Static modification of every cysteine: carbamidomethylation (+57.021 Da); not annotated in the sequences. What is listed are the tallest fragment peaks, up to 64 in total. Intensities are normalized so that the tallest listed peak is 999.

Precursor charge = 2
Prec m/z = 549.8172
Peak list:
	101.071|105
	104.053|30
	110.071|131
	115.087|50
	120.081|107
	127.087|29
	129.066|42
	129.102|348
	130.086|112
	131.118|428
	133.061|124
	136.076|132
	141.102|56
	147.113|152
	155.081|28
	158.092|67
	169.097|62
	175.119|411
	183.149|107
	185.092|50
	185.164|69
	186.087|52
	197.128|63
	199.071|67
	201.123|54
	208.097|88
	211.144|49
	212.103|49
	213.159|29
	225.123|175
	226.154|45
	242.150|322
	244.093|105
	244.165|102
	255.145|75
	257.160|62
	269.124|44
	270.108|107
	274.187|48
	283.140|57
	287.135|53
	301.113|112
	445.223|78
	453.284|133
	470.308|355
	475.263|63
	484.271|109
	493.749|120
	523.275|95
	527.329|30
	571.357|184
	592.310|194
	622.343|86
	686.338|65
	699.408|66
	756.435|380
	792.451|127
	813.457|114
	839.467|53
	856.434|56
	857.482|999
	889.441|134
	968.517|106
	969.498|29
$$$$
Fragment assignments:
* 175.119 = y1 +R
* 274.187 = y2 +V
* 470.308 = y4 +PV
* 571.357 = y5 +T
* 699.408 = y6 +Q
* 756.435 = y7 +G
* 857.482 = y8 +T
* 242.150 = b2 +LQ
* 158.092 = y1-NH3
* 257.160 = y2-NH3
* 453.284 = y4-NH3
* 839.467 = y8-H2O
* 968.517 = y9-NH3
* 484.271 = y9-H2O(2+)
* 225.123 = b2-NH3
* 186.087 = int. GQ
* 197.128 = int. PV
* 269.124 = int. QTG-H2O
* 287.135 = int. QTG
* 101.071 = immonium Q
Proposed peptide: LQTGQTPVVR, 0.99
Matched intensity: 47% | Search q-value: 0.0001 | Species: Neurospora crassa | Measured neutral mass: 1097.620 Da | Order taken from the database: L1-Q2, P7-V8

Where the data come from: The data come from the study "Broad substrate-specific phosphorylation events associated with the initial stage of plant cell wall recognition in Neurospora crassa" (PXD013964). The sample is from Neurospora crassa. Recorded for this sample: strain: FGSC 2489; genotype: wild type; medium: Vogel's salts, pre-grown on 2% sucrose; treatment: glucomannodextrins; dose: 2 mM; time: 2 minute. For digestion, trypsin was used. Data were collected on Q Exactive.